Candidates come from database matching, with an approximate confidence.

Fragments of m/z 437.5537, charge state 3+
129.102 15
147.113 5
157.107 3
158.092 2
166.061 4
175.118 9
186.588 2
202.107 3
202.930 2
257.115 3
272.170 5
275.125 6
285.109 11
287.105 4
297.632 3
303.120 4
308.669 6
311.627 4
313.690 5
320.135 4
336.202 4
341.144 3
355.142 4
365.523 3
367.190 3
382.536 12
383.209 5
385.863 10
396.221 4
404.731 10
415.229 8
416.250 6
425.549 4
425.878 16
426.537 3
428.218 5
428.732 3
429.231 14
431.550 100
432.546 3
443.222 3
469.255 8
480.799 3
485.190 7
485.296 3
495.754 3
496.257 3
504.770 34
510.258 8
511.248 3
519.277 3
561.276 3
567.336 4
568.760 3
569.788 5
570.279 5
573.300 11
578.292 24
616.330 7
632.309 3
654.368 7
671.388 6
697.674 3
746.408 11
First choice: [+27.9949]-HHAEHSVGRPR
Confidence: 90%
Competing matches: none in contention
PTMs: formylation on the N-terminus
Formula: C54H83N23O16
Monoisotopic mass: 1309.6388 Da
Mass error: +0.3 ppm
Share of listed intensity explained: 55%
Backbone bonds with an ion: 8 of 10
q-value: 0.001
Protein match: Fibronectin (Fn1, P11276)
Protein positions: 1482-1492
Taxon: Mus musculus
Order not shown by the fragments: S6-V7, G8-R9
Identified fragments: 157.107: y1-H2O, 158.092: y1-NH3, 166.061: b1, 175.118: y1, 272.170: y2, 275.125: a2, 285.109: b2-H2O, 303.120: b2, 311.627: b5-H2O²⁺, 336.202: y6²⁺, 355.142: b6-H2O²⁺, 382.536: y10³⁺, 396.221: y7-NH3²⁺, 404.731: y7²⁺, 431.550: precursor-H2O³⁺, 469.255: y8²⁺, 485.190: b4-H2O, 485.296: y4, 496.257: y9-NH3²⁺, 504.770: y9²⁺, 511.248: b9-H2O²⁺, 567.336: y5-NH3, 573.300: y10²⁺, 654.368: y6-NH3, 671.388: y6

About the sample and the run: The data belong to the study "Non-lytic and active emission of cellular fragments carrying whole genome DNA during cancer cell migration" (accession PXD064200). Sample origin: Mus musculus. The digesting enzyme was trypsin. The instrument used was Orbitrap Fusion.